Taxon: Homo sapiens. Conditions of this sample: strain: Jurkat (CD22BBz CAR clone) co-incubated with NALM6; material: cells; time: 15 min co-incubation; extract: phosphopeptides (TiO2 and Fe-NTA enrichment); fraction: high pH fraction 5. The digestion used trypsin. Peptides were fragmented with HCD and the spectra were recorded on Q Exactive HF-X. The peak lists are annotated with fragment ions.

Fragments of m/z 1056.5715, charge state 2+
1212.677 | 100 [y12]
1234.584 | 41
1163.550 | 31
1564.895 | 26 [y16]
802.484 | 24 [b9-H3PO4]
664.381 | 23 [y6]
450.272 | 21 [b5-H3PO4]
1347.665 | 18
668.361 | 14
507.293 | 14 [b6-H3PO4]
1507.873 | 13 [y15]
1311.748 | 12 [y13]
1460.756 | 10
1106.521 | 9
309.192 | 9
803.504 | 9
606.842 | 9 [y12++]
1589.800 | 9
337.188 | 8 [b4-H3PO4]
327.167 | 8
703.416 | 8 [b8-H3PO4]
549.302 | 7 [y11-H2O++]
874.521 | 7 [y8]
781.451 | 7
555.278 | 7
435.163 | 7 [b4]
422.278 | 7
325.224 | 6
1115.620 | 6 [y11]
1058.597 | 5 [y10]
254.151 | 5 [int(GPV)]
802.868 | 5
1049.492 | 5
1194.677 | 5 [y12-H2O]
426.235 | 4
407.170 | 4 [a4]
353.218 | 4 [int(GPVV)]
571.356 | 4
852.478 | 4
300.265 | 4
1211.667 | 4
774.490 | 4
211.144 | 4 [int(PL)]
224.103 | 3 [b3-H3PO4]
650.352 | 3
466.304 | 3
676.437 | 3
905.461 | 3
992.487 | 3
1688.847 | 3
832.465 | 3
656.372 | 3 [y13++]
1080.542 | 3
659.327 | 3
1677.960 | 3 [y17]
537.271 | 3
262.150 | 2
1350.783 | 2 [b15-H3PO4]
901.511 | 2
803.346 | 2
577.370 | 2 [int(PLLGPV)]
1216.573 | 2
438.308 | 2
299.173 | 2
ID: GS[Phospho]PLLGPVVPGPSPIPSVTEK[Label:2H(4)], probability 0.99
Elemental formula: C93H151[2H]4N22O31P
Error: +3.2 ppm
Share of listed intensity explained: 55%
Bonds covered: 9 of 20
Precursor neutral mass: 2111.128 Da
Residues the ladder does not order: G1-L4, P7-V8, P12-S13, P14-I15, P16-K21